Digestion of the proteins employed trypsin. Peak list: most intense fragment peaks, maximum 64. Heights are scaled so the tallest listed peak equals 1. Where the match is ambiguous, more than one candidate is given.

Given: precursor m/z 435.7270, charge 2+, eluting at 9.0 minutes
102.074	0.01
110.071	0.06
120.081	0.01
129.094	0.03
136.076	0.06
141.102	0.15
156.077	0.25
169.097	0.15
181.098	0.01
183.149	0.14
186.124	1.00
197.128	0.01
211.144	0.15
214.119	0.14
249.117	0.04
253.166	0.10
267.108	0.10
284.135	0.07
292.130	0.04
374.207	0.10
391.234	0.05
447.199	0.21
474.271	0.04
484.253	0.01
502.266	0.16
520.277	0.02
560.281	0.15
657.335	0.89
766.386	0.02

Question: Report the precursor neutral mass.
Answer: 869.439 Da, the result of (m/z minus 1.00728) times 2.

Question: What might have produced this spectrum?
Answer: NVPLYQH
Probability: 99%

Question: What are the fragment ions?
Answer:
186.124	a2
657.335	y5
156.077	y1
447.199	y3
502.266	internal PLYQ
211.144	internal PL
560.281	y4
183.149	internal PL-28
214.119	b2
267.108	y2-17
374.207	internal PLY
284.135	y2
110.071	H immonium
136.076	Y immonium
292.130	internal YQ
197.128	internal VP

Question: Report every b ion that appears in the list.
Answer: b2.